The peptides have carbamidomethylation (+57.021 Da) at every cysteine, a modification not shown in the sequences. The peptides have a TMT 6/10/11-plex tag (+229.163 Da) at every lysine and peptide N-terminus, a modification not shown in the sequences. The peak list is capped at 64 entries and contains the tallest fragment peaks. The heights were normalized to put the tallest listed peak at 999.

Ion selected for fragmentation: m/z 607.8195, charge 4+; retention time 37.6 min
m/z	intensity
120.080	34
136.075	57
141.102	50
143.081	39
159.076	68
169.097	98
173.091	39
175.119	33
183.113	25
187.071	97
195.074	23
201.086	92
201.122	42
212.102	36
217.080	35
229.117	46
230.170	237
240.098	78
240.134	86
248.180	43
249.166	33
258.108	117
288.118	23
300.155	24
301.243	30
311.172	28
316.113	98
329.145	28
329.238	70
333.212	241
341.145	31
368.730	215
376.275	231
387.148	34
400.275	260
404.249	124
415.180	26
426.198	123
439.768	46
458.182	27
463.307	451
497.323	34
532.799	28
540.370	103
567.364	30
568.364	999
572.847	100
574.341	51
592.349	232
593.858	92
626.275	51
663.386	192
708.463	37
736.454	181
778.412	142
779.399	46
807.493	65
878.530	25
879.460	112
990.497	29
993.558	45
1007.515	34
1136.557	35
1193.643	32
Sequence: VAPAPAAADAEVEQTDAESK
Estimated confidence: 99%
Other contenders: -
Calculated monoisotopic mass: 2427.2535 Da
Precursor error: -1.9 ppm
Share of listed intensity explained: 79%
Bonds covered: 17 of 19
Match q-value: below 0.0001
Organism: Homo sapiens
Neutral mass: 2427.249 Da
Residues whose order the peaks leave open: P5-A6, A10-E11
Assignments:
internal AP-CO 141.102
internal AA 143.081
internal AD-CO 159.076
internal AP 169.097
internal AE-CO 173.091
internal AD 187.071
internal AE 201.086
internal EV-CO 201.122
internal TD 217.080
internal EV 229.117
cleaved tag 230.170
internal EQ-H2O 240.098
internal APA 240.134
internal EQ 258.108
internal TDA 288.118
internal AEV 300.155
a1+ 301.243
internal APAA 311.172
internal DAE 316.113
internal AAAD 329.145
b1+ 329.238
y1+ 376.275
internal ADAE 387.148
b2+ 400.275
internal DAEV 415.180
internal PAAAD 426.198
y2+ 463.307
b3+ 497.323
a4+ 540.370
b4+ 568.364
y3-H2O+ 574.341
y3+ 592.349
y4+ 663.386
a6+ 708.463
b6+ 736.454
y5+ 778.412
b7+ 807.493
b8+ 878.530
y6+ 879.460
y7-NH3+ 990.497
b9+ 993.558
y7+ 1007.515
y8+ 1136.557
b11+ 1193.643

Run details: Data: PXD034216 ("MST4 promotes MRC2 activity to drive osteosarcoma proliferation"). Source species: Homo sapiens. Protease for the digest: trypsin. Spectra were acquired by HCD fragmentation; the instrument was Orbitrap Fusion.